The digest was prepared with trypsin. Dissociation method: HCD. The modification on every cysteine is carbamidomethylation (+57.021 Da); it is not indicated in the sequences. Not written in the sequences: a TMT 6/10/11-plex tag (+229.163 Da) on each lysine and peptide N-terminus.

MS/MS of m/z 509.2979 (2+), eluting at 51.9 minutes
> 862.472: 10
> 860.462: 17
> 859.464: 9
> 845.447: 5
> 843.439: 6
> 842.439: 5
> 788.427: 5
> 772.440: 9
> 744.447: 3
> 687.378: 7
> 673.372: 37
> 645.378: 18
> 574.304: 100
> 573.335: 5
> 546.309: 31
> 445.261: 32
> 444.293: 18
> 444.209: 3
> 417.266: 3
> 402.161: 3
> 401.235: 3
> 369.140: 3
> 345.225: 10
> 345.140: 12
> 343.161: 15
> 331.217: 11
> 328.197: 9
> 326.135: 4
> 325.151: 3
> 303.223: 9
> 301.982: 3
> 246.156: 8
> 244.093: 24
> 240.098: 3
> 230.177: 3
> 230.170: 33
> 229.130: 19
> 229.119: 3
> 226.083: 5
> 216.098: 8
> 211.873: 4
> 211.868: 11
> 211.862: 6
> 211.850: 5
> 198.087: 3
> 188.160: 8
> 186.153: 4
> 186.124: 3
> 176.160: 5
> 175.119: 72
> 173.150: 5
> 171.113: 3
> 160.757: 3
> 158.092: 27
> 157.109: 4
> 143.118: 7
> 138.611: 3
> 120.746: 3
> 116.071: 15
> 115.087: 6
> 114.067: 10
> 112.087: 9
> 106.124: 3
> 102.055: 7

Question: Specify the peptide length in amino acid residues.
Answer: The peptide has 7 residues.

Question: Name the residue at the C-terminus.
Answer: Arginine (R)

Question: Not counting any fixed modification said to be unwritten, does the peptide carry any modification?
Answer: No modification to report.

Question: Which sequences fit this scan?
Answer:
* TNEVVAR	0.99

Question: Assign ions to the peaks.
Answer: 102.055 [Imm-E], 112.087 [Imm-R-NH3], 143.118 [VA-CO internal], 157.109 [y1-H2O+], 158.092 [y1-NH3+], 171.113 [VA internal], 175.119 [y1+], 216.098 [NE-CO internal], 226.083 [NE-H2O internal], 229.119 [EV internal], 229.130 [y2-NH3+], 230.170 [tag ion], 244.093 [NE internal], 246.156 [y2+], 303.223 [a1+], 325.151 [NEV-H2O internal], 328.197 [y3-NH3+], 331.217 [b1+], 343.161 [NEV internal], 345.225 [y3+], 417.266 [a2+], 444.293 [y4+], 445.261 [b2+], 546.309 [a3+], 573.335 [y5+], 574.304 [b3+], 645.378 [a4+], 673.372 [b4+], 687.378 [y6+], 744.447 [a5+], 772.440 [b5+]

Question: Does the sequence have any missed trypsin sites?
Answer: Missed cleavages: none.

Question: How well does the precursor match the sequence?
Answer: The m/z should be 509.2982 in theory, so the error is -0.5 ppm.

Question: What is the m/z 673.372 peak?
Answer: Ion b4+ is the peak at m/z 673.372: the first 4 residues (TNEV), charge 1+.

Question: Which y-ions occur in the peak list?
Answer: y1, y2, y3, y4, y5 and y6.